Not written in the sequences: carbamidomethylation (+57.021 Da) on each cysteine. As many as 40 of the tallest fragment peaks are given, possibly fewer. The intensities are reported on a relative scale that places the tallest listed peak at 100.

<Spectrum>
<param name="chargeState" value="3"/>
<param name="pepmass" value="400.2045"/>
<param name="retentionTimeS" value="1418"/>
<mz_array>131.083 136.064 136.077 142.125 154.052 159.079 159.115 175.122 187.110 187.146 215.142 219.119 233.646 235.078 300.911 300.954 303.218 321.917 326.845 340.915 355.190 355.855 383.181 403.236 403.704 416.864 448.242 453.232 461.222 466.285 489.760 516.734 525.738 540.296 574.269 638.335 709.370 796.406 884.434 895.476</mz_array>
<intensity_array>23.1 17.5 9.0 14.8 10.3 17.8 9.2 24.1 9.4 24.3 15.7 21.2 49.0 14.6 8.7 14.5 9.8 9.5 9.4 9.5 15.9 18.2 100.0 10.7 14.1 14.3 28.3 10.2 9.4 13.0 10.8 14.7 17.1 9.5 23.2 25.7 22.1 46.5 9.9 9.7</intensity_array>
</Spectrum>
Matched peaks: y1 175.122; y7 884.434; b2 187.110; a2 159.115
Peptide matches:
1. VSQDTNELHR	0.90
Chemical formula: C48H79N17O19; Calculated monoisotopic mass: 1197.5738 Da; Mass error: +14.9 ppm; Explained intensity: 7%; Bond coverage: 3 of 9; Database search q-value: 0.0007; Protein match: Septation ring formation regulator EzrA (ezrA, A0AAW8RAJ8); Residues: 204-213; Measured neutral mass: 1197.592 Da; Order not shown by the fragments: V1-S2, D4-H9

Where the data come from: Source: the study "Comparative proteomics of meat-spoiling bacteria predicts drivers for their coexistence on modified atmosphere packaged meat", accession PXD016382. Sample conditions: material: bacterial cells; medium: meat simulation medium; time: exponential growth phase. Protein cleavage by trypsin. Recorded with HCD fragmentation (instrument: Q Exactive HF-X).